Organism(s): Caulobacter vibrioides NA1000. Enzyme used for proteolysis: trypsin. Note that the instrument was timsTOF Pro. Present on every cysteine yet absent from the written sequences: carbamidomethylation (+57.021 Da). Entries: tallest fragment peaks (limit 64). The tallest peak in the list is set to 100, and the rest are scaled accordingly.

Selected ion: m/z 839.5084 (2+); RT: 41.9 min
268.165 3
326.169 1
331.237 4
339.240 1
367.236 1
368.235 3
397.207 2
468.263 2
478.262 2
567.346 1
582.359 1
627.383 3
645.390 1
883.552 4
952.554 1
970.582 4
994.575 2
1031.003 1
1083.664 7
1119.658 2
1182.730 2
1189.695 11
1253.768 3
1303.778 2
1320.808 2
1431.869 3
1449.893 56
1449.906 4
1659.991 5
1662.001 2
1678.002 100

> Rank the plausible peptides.
  EVPVAVISRPWIALK - 99%

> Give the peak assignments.
- y3, 331.237
- y7, 883.552
- y8, 970.582
- y9, 1083.664
- y10, 1182.730
- y11, 1253.768
- y11^2+, 627.383
- y13, 1449.893
- b3, 326.169
- y8-H2O, 952.554
- y13-H2O, 1431.869
- b5-H2O, 478.262
- prec, 1678.002
- internal PVA, 268.165
- internal PVAVIS, 567.346

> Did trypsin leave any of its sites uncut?
No, none.